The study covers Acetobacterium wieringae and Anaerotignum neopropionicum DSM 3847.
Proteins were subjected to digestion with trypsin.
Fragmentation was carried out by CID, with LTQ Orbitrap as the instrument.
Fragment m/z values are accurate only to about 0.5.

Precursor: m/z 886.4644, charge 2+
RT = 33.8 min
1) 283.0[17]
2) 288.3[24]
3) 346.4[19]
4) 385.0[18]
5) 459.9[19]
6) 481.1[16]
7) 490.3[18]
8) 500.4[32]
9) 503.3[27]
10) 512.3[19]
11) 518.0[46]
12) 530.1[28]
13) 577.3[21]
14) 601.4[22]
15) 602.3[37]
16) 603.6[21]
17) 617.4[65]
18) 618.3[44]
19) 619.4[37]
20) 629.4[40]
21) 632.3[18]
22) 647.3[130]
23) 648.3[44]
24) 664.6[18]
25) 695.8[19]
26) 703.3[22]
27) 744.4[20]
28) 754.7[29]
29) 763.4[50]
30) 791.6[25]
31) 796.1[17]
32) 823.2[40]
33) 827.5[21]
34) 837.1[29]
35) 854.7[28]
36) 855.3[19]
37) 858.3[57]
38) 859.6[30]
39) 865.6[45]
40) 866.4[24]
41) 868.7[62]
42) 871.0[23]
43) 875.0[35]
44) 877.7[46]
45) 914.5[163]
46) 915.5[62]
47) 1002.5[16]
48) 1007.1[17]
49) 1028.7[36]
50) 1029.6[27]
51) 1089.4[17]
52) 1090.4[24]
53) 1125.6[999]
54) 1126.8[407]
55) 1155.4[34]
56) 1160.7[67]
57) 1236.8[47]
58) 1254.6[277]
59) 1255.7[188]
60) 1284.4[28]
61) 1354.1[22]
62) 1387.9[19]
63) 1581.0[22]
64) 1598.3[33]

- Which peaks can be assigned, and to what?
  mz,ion
288.3,y(2)+
617.4,y(5)+
914.5,y(8)+
1028.7,y(9)+
1125.6,y(10)+
1254.6,y(11)+
763.4,y(14)++
837.1,y(15)++
518.0,b(5)+
647.3,b(6)+
858.3,b(8)+
1155.4,b(11)+
1284.4,b(12)+
629.4,b(6)-H2O+
648.3,b(6)+ 13C
915.5,y(8)+ 13C
1029.6,y(9)+ 13C
1126.8,y(10)+ 13C
1255.7,y(11)+ 13C

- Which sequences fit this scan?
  {"VFDGVEPNPSIETVIR": 0.99}

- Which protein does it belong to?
  Iron-containing alcohol dehydrogenase (FXB42_01820, A0A5D0WWM4, Acetobacterium wieringae), residues 61 to 76.

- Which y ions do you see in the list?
  y2, y5, y8, y9, y10, y11, y14 and y15.